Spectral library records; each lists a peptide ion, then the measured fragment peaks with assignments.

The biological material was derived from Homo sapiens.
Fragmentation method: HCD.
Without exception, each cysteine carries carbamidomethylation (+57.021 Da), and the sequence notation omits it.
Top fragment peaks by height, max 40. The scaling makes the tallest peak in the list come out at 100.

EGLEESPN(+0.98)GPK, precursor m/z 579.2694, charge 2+
[
{729.34, 100} y7
{513.27, 82} y5
{600.30, 71} y6
{294.95, 67}
{301.19, 63} y3
{858.39, 55} y8
{187.07, 52} b2
{416.21, 48} y4
{464.96, 40}
{711.33, 35} y7-H2O
{454.97, 33}
{308.97, 31}
{539.25, 30}
{254.15, 29}
{243.13, 28} LE internal
{463.98, 27}
{282.15, 24} b3-H2O
{244.17, 17} y2
{230.01, 16}
{284.01, 16}
{840.37, 16} y8-H2O
{357.07, 15}
{411.19, 13} b4-H2O
{526.89, 13}
{495.26, 13}
{582.29, 13} y6-H2O
{169.06, 12} b2-H2O
{275.01, 12}
{313.02, 12}
{355.07, 11}
{430.20, 10}
{300.16, 10} b3
{259.09, 10} EE internal
{213.99, 10}
{822.37, 9}
{921.51, 9}
{301.14, 9}
{301.15, 9}
{129.10, 8} y1-H2O
{460.76, 8}
]
Confidence: near certain, 99%